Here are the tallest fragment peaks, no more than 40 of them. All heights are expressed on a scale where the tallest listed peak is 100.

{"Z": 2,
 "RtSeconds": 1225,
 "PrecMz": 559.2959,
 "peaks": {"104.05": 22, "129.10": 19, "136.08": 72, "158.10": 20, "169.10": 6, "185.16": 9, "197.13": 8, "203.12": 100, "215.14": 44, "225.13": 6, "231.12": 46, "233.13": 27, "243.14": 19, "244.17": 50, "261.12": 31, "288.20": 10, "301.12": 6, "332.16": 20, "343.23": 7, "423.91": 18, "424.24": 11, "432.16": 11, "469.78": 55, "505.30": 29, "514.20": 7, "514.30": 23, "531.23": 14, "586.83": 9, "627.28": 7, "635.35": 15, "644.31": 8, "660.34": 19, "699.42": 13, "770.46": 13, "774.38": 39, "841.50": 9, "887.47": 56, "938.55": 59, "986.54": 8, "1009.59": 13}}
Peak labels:
- 203.12: a2
- 887.47: y8
- 244.17: y2
- 231.12: b2
- 774.38: y7
- 104.05: Imm-M
- 660.34: y6
- 129.10: y1-H2O
- 432.16: internal NGEM
- 644.31: b6
- 986.54: y9
- 627.28: b6-NH3
- 343.23: y3
- 301.12: internal NGE
Matches:
1) MVINGEMVPK (prob. 0.99)
Monoisotopic mass: 1116.5671 Da
Share of listed intensity explained: 42%
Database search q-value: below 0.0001
Protein: tetrahydrofolate synthase (DEACI_0067, A0A8S0Y1E5)
Species: Acididesulfobacillus acetoxydans
Residues whose order the peaks leave open: G5-E6, P9-K10
Apparently also in the isolation window: ELYPYAPAAGKPELR/3 at m/z 558.97, with b2 243.14, y2 288.20, y4 514.30, y6 699.42, y7 770.46, y8 841.50, y9 938.55, y10 1009.59

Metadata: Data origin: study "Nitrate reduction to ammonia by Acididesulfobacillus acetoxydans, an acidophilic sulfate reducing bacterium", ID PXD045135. The sample was taken from Acididesulfobacillus acetoxydans. Sample conditions: strain: DSM 29876; material: cells; medium: anoxic basal medium with glycerol and yeast extract; time: mid-exponential phase; treatment: nitrate as electron acceptor (20 mM nitrate). Proteins were proteolysed with trypsin. Precursors were fragmented using HCD; instrument: Orbitrap Exploris 480.